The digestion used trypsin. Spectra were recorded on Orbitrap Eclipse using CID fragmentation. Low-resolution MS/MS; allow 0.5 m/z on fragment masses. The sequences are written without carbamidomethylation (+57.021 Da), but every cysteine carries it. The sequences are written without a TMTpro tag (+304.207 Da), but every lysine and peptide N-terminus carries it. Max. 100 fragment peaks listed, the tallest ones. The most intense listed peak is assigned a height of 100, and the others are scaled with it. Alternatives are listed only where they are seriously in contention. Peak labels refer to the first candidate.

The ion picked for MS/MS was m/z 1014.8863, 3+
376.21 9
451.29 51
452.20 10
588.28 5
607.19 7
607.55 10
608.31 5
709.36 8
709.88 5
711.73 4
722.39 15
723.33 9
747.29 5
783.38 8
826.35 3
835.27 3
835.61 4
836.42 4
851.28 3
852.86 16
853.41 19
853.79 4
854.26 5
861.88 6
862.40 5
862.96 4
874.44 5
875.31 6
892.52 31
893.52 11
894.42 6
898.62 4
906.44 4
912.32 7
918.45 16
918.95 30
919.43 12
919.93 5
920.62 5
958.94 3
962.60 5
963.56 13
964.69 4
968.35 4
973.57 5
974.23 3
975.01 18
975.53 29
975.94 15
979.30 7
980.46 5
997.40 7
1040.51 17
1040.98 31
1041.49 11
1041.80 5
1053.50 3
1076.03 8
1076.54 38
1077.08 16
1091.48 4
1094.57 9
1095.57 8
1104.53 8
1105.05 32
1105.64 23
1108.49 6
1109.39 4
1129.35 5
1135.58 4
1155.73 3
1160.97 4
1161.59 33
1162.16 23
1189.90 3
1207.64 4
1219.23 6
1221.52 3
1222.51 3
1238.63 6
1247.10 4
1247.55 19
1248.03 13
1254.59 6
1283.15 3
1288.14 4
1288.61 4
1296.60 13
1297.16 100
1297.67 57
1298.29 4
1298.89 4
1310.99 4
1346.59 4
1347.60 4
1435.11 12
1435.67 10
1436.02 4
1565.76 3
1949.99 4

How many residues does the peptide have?
24 residues in total.

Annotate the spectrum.
451.29 [y1 +K], 607.55 [y3 +GV], 722.39 [y4 +D], 835.61 [y5 +L], 892.52 [y6 +G], 963.56 [y7 +A], 1094.57 [y8 +M], 1207.64 [y9 +L], 376.21 [b1 +A], 588.28 [b3 +PD], 973.57 [b7], 1346.59 [b10 +PYL], 783.38 [b12^2+ +AF], 826.35 [b13^2+ +S], 861.88 [b14^2+ +A], 918.95 [b15^2+ +L], 975.01 [b16^2+ +L], 1040.98 [b17^2+ +M], 1076.54 [b18^2+ +A], 1105.05 [b19^2+ +G], 1161.59 [b20^2+ +L], 1247.55 [b22^2+ +DG], 1297.16 [b23^2+ +V], 874.44 [y6-18], 1053.50 [b8-17], 852.86 [b14-18^2+], 452.20 [y1 M+1], 723.33 [y4 M+1], 893.52 [y6 M+1], 964.69 [y7 M+1], 1347.60 [b10 M+1]

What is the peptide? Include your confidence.
APDPSSNPYLAFSALLMAGLDGVK [99%]

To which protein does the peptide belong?
Glutamine synthetase (KY5_2186, A0A291Q6Z0), residues 361 to 384.

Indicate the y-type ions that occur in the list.
y1, y3, y4, y5, y6, y7, y8 and y9.

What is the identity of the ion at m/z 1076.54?
The annotation at m/z 1076.54 is b18^2+, which stands for the first 18 residues (APDPSSNPYLAFSALLMA), charge 2+.

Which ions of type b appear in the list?
b1, b3, b7, b10, b12, b13, b14, b15, b16, b17, b18, b19, b20, b22 and b23.